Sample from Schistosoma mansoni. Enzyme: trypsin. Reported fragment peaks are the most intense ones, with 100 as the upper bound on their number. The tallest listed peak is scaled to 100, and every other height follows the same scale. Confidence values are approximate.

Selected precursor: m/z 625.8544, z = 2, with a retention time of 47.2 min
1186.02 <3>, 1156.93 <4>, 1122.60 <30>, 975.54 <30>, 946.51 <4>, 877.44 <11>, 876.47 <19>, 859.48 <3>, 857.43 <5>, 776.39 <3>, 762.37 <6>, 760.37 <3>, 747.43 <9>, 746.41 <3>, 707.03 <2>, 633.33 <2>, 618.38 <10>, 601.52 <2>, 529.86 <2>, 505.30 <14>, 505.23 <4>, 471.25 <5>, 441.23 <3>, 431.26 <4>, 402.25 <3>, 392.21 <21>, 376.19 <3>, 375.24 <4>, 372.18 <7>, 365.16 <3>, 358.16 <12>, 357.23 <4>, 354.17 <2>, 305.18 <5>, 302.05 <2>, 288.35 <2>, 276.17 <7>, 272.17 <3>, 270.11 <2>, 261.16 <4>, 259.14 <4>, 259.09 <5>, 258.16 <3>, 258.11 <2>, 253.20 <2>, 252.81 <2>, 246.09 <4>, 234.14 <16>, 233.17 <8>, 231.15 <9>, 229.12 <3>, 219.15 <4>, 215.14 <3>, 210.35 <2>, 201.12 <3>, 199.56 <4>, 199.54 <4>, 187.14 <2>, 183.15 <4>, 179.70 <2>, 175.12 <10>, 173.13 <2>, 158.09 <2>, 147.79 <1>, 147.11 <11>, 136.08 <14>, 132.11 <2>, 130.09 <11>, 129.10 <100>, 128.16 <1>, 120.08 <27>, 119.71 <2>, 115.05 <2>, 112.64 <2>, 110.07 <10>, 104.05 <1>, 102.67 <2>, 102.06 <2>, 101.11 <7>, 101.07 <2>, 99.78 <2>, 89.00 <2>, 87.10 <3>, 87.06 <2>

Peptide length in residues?
The peptide has 11 residues.

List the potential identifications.
KFVEEILSASK
Estimated confidence: 0.99

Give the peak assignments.
147.11 y1, 234.14 y2, 305.18 y3, 392.21 y4, 505.30 y5, 618.38 y6, 747.43 y7, 876.47 y8, 975.54 y9, 1122.60 y10, 276.17 b2, 375.24 b3, 633.33 b5, 746.41 b6, 129.10 y1-H2O, 130.09 y1-NH3, 258.16 b2-H2O, 259.14 b2-NH3, 357.23 b3-H2O, 101.11 a1, 173.13 int. LS-CO, 201.12 int. LS, 229.12 int. VE, 259.09 int. EE, 354.17 int. EEI-H2O, 358.16 int. VEE, 372.18 int. EEI, 376.19 int. FVE, 471.25 int. VEEI, 505.23 int. FVEE, 102.06 E immonium, 120.08 F immonium

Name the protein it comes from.
LanC-like protein 3 (A0A3Q0KU77), residues 138 to 148; it is shared, with other genes numbering 1.

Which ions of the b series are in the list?
b2, b3, b5 and b6.